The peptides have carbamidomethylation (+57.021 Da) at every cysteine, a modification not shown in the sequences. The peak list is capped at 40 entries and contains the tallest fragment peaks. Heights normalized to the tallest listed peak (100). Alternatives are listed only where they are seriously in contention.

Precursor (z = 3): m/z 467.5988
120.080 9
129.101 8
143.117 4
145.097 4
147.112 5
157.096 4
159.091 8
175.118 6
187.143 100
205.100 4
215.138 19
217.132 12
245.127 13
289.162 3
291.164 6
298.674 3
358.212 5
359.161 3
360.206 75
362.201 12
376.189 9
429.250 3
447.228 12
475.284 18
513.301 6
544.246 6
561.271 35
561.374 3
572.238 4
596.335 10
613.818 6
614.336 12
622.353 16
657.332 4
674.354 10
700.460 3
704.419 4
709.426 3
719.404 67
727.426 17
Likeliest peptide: KGDVLTLLNASNR (almost certain, 99%)
PTMs: none; Molecular formula: C59H105N19O20; Monoisotopic mass: 1399.7783 Da; Mass error: -2.7 ppm; Intensity explained: 23%; Bonds covered: 7 of 12; Protein: Spectrin alpha chain (spc-1, Q21408); Position in protein: 1006-1018; Organism: Caenorhabditis elegans; Stretches of unproven order: K1-L5, T6-L7
Fragment annotation: y1 at 175.118; y2 at 289.162; b6-H2O²⁺ at 298.674; y3-NH3 at 359.161; y3 at 376.189; y4 at 447.228; b5 at 513.301; y5-NH3 at 544.246; y5 at 561.271; b6-H2O at 596.335; y6-NH3 at 657.332; y6 at 674.354; b7-H2O at 709.426; b7 at 727.426

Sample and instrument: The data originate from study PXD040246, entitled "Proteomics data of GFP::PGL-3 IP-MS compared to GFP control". The origin of the sample is Caenorhabditis elegans. Digestion enzyme: trypsin. Instrument: Orbitrap Exploris 480 (fragmentation by HCD).